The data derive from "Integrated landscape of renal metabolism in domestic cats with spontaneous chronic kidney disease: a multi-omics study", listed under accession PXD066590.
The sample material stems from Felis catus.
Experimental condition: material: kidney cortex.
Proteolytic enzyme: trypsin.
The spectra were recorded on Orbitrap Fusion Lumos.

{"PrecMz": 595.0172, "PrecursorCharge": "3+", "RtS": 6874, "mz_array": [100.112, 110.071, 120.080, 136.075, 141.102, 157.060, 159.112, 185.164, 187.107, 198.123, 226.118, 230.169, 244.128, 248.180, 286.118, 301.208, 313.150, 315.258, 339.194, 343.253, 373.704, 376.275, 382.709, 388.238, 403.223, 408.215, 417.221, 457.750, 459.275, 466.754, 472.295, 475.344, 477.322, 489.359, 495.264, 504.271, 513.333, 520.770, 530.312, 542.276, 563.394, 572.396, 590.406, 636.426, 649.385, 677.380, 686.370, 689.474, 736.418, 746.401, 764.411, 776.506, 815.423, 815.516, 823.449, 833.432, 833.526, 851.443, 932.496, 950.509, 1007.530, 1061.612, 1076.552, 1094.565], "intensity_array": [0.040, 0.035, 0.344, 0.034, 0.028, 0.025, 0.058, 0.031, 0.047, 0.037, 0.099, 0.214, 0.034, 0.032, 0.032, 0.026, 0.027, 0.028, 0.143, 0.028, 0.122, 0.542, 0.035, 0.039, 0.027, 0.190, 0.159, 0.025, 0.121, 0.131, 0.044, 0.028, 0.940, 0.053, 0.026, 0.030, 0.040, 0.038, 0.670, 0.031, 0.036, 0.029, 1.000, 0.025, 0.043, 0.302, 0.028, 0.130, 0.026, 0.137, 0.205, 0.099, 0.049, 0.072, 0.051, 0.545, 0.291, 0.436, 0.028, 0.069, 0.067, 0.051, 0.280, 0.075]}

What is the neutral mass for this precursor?
1782.030 Da [(m/z − 1.00728) × 3].

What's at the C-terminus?
K, lysine.

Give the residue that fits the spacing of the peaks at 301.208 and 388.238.
Difference 87.030, in line with serine (S) (residue mass 87.032).

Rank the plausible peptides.
1) (+229.16)-ASAAFSSVGSVITK(+229.16) 99%

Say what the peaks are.
590.41 y3, 477.32 y2, 530.31 b4, 833.43 b7-H2O, 376.28 y1, 851.44 b7, 120.08 imm(F), 677.38 b5, 833.53 y6, 1076.55 b10-H2O, 230.17 cleaved tag, 764.41 b6, 746.40 b6-H2O, 689.47 y4, 459.28 b3, 776.51 y5, 226.12 internal SVG-H2O, 1094.57 b10, 815.52 y6-H2O, 950.51 b8, 1007.53 b9, 159.11 internal SV-CO, 823.45 a7, 187.11 internal SV, 649.39 a5, 388.24 b2, 244.13 internal SVG, 572.40 y3-H2O, 932.50 b8-H2O, 301.21 b1, 736.42 a6

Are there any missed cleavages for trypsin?
It has none.

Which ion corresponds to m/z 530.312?
The signal at m/z 530.312 corresponds to b4, namely the first 4 residues (ASAA), charge 1+.